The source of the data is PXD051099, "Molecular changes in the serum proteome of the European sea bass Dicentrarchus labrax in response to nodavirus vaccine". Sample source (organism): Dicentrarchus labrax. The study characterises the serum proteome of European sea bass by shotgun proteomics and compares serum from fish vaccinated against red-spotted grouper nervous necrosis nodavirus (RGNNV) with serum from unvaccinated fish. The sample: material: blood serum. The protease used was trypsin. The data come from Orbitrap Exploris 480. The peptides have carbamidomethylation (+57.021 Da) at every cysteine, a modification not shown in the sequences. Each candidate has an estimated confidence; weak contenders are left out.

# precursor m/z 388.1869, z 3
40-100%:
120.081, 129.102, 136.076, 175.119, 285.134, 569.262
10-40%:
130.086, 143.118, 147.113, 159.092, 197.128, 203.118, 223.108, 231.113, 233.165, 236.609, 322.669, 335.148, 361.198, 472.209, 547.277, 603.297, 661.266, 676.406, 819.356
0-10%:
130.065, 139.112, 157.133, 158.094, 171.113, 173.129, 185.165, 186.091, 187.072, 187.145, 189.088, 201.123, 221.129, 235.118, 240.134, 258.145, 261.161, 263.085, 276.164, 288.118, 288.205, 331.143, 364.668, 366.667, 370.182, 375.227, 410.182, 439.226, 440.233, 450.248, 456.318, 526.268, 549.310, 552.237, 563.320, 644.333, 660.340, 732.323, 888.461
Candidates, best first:
- T(-18.01)FLSYPHCR [85%]
Formula: C53H75N15O13S
Intensity explained: 55%
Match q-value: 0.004
Organism: Dicentrarchus labrax
Observed mass: 1161.539 Da
Identified fragments:
175.119,y1 +R
335.148,y2 +C
472.209,y3 +H
236.609,y3²⁺
569.262,y4 +P
285.134,y4²⁺
732.323,y5 +Y
366.667,y5²⁺
819.356,y6 +S
410.182,y6²⁺
231.113,b2 +T(-18.01)F
158.094,y1-NH3
552.237,y4-NH3
203.118,a2
173.129,int(LS-CO)
201.123,int(LS)
233.165,int(FL-CO)
235.118,int(PH)
261.161,int(FL)
120.081,imm. F
136.076,imm. Y